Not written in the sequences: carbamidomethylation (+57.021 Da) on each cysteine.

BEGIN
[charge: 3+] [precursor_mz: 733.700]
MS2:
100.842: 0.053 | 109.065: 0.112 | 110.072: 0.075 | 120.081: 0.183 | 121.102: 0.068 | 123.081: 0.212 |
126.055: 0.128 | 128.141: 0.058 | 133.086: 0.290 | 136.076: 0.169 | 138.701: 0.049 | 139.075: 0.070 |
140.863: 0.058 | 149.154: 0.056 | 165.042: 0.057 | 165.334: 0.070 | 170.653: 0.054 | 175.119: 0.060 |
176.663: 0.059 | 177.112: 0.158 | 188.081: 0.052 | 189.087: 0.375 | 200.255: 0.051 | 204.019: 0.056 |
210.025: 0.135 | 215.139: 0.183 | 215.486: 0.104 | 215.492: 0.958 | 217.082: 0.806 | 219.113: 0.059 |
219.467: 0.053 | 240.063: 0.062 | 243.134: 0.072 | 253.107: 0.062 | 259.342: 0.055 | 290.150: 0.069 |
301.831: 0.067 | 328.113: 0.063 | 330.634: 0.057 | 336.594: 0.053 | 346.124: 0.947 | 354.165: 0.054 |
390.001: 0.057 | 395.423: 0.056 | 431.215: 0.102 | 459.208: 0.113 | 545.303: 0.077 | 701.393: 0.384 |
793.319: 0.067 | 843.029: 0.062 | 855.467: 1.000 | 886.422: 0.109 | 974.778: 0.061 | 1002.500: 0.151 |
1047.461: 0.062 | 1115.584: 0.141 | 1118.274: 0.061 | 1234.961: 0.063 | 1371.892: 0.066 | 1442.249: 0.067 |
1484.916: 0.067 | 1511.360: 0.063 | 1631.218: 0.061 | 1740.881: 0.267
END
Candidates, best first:
* SEEIFAAAQHLM(+15.99)PGGVSSPVR: 0.90
Formula: C95H151N27O31S; Calculated mass: 2198.0790 Da; Species: Synechocystis sp.; Precursor neutral mass: 2198.078 Da; Residues whose order the peaks leave open: S1-E2, F5-H10, P13-G14, G15-V16, S17-V20
Identified fragments: 175.119 y1, 545.303 y5, 701.393 y7, 855.467 y9, 1002.500 y10, 1115.584 y11, 1740.881 y17, 217.082 b2, 346.124 b3, 459.208 b4, 328.113 b3-H2O, 189.087 a2, 431.215 a4, 215.139 int EI-CO, 219.113 int FA, 243.134 int EI, 290.150 int FAA, 110.072 imm. H, 120.081 imm. F

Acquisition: The analysed material came from Synechocystis sp. PCC 6803. Experimental condition: strain: PCC 6803; material: cells; genotype: wild type with plasmid pVZ322S expressing Slr1079-3xFLAG; treatment: bait: Slr1079-3xFLAG; time: 24 h after rhamnose induction; medium: CD medium (high-density cultivation); extract: anti-FLAG co-immunoprecipitation eluate. Protein digestion was performed with trypsin. What were the spectra measured on? Q Exactive HF. Fragment peaks have been charge-reduced to 1+ wherever their charge could be determined.